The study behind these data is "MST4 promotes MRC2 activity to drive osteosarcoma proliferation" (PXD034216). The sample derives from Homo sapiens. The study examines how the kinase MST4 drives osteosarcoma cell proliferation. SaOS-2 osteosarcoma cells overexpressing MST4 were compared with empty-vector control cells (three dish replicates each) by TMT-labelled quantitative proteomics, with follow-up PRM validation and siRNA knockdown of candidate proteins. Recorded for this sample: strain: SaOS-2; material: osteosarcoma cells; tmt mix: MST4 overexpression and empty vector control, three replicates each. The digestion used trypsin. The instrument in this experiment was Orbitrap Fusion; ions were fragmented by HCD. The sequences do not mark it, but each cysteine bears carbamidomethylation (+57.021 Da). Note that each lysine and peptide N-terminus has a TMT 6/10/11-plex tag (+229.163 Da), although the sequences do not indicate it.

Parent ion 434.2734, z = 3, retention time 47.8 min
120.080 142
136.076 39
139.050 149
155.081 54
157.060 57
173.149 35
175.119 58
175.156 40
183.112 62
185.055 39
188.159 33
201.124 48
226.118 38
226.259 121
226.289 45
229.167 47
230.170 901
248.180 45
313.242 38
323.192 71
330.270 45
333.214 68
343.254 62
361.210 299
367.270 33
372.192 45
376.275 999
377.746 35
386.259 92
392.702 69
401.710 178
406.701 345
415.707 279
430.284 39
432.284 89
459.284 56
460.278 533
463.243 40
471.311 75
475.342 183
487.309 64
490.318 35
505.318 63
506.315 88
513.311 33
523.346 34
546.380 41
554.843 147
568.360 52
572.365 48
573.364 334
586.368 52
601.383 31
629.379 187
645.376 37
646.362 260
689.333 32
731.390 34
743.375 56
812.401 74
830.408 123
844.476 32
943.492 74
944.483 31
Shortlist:
1) MVLVGD[-18.0106]VK (prob. 90%)
Modified residues: dehydration on D6
Explained intensity: 48%
Bond coverage: 7 of 7
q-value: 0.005
Neutral mass: 1299.798 Da
Annotation:
230.17 → cleaved tag
333.21 → a1
361.21 → b1
376.28 → y1
432.28 → a2
460.28 → b2
475.34 → y2
572.37 → y3
573.36 → b3
629.38 → y4